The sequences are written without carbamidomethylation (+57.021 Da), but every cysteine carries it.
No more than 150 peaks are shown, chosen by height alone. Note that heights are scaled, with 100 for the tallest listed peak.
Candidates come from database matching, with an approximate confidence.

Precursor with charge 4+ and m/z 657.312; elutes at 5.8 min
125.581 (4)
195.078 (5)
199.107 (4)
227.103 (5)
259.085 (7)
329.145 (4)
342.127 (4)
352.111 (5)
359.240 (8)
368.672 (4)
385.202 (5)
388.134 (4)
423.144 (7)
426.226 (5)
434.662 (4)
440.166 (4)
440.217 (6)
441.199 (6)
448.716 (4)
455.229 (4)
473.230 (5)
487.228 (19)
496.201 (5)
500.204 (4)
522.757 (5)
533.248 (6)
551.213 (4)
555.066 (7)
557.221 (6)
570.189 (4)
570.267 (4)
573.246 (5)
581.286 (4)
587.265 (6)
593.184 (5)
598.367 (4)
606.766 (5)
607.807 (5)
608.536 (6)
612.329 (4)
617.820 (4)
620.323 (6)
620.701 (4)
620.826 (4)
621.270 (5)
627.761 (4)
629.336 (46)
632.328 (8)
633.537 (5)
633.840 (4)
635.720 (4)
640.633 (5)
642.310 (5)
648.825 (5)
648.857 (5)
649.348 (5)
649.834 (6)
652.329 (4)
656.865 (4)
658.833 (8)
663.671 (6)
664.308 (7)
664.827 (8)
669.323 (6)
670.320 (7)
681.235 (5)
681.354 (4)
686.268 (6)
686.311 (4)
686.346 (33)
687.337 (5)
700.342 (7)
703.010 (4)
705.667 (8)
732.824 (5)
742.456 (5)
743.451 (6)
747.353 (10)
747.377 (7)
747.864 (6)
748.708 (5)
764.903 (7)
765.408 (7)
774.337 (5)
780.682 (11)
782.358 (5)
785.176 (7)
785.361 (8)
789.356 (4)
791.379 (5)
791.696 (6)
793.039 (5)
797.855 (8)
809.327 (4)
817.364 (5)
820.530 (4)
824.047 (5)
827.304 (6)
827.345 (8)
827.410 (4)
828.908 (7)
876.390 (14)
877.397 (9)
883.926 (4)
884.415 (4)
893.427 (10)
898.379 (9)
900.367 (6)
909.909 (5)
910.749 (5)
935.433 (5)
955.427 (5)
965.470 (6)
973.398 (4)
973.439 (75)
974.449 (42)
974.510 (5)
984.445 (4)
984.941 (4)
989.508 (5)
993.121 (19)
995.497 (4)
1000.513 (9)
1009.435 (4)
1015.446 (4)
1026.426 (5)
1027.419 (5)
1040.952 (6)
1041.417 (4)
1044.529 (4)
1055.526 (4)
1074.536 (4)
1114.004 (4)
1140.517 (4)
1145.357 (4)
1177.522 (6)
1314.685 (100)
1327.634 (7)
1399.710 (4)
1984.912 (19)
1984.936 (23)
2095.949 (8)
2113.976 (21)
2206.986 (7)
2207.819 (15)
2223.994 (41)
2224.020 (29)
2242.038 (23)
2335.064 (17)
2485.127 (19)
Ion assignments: 632.33: y5, 747.35: y6 +D, 876.39: y7 +E, 973.44: y8 +P, 487.23: y8²⁺, 1327.63: y11 +PEK, 1984.94: y17, 2113.98: y18 +E, 2242.04: y19 +Q, 385.20: b4, 642.31: b6 +QE, 827.41: b15²⁺, 955.43: y8-H2O, 883.93: y15-H2O²⁺, 884.42: y15-NH3²⁺, 984.45: y17-NH3²⁺, 2095.95: y18-H2O, 2224.02: y19-H2O, 1177.52: y20-NH3²⁺, 329.15: internal QEA, 342.13: internal PED, 388.13: internal EEE, 441.20: internal PEDV, 877.40: y7+i, 974.45: y8+i, 984.94: y17-NH3²⁺+i
First choice: AALEQEAEEEKAPEKPEDVQEEK 0.90
Mods: none
Elemental formula: C110H176N28O46
Backbone bonds with an ion: 8 of 22
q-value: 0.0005
Measured neutral mass: 2625.219 Da
Residues whose order the peaks leave open: A1-E4, A7-A12, P13-K15, V19-K23

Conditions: The sample was sourced from Mus musculus. Recorded for this sample: material: sperm; genotype: Lrrc23 knockout; extract: urea lysate, trypsin digest. For digestion, trypsin was used. Data acquired on timsTOF Pro.